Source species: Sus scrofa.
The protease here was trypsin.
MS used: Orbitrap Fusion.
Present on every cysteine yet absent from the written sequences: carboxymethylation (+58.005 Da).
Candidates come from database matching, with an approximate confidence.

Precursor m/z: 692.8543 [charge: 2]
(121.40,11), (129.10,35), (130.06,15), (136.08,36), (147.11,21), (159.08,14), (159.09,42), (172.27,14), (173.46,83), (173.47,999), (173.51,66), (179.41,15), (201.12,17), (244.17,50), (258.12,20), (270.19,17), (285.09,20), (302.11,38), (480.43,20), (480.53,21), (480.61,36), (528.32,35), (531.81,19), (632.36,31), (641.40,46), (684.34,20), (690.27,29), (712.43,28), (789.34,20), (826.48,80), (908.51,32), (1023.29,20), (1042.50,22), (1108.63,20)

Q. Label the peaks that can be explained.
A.
147.11	y1 +K
244.17	y2 +P
528.32	y5 +GNL
641.40	y6 +L
712.43	y7 +A
826.48	y8 +N
302.11	b2 +WD
129.10	y1-18
684.34	precursor-17^2
159.09	imm(W)

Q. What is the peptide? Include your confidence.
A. WDAWNALGNLPK
Estimated probability: 99%

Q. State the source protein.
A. ACB domain-containing protein (A0A8D1CW86), residues 116 to 127 (other genes whose proteins hold it: 15).

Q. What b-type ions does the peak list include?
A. b2.

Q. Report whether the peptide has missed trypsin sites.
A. No site was missed.